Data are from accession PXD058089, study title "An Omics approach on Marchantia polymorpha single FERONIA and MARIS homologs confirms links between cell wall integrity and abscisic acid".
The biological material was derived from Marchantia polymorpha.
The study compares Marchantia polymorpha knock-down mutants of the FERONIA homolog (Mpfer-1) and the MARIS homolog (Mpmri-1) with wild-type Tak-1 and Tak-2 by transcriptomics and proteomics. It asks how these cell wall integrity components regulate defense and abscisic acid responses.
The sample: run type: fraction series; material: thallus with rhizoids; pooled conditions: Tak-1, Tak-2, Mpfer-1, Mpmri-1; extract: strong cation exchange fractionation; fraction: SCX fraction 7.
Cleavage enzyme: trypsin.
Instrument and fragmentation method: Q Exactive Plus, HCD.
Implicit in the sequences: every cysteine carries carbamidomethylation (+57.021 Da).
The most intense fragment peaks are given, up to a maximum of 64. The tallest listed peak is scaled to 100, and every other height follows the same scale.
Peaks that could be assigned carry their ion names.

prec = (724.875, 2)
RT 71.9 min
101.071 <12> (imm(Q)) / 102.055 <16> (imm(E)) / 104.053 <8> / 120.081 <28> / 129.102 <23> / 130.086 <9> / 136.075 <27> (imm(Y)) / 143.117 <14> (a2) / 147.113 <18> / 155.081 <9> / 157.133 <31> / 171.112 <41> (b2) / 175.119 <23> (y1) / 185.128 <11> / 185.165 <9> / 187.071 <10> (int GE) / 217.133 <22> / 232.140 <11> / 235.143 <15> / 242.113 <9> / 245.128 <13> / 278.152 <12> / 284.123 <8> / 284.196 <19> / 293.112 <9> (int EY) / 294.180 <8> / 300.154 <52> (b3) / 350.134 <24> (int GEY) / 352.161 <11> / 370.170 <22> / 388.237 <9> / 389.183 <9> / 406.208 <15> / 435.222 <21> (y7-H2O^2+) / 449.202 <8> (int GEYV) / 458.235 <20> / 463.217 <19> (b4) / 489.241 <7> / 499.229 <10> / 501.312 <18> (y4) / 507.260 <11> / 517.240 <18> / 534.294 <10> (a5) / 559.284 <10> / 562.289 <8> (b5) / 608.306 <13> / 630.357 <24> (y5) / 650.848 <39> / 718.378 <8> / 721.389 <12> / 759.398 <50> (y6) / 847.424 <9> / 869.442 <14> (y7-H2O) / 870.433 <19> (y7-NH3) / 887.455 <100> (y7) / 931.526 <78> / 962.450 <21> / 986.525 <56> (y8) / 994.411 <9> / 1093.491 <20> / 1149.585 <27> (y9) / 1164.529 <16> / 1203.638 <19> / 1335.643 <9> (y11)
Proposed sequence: LGEYVQEELNVR
Confidence: 99%
PTMs: none
Elemental formula: C63H101N17O22
Monoisotopic mass: 1447.7307 Da
Matched intensity: 48%
Bonds covered: 9 of 11
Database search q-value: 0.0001
Observed mass: 1447.735 Da